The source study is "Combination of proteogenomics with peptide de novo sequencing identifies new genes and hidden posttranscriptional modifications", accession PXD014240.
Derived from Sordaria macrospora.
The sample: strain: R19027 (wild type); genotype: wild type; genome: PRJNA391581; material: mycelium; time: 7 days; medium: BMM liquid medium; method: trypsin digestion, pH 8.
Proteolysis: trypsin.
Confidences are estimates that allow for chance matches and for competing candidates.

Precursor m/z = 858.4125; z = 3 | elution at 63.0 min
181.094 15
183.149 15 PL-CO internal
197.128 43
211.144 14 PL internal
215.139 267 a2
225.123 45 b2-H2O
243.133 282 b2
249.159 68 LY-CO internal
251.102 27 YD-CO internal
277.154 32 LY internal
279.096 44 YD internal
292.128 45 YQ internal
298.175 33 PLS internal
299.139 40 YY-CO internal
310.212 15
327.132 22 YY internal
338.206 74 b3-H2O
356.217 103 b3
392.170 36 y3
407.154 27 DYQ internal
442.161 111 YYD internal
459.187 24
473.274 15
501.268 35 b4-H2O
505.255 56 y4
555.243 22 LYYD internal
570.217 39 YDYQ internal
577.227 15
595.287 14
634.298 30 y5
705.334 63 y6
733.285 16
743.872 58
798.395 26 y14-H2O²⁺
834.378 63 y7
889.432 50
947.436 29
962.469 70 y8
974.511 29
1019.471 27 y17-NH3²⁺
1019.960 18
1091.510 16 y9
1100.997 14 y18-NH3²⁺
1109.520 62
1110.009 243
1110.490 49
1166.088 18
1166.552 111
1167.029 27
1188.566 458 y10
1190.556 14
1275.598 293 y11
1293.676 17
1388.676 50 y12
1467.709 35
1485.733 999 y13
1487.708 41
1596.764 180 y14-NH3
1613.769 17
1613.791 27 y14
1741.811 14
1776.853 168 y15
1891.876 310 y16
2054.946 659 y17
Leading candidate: ELLYYDYQPLSPEKEAEIGC(cam)R
Est. probability: 0.99
Modified residues: carbamidomethylation on C20; Formula: C115H173N27O38S; Error: +0.0 ppm; Explained intensity: 83%; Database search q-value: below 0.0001; Protein match: Formate dehydrogenase (SMACR_02657, A0A8S9A2M9); Position in protein: 264-284; Order not shown by the fragments: E1-L2, G19-R21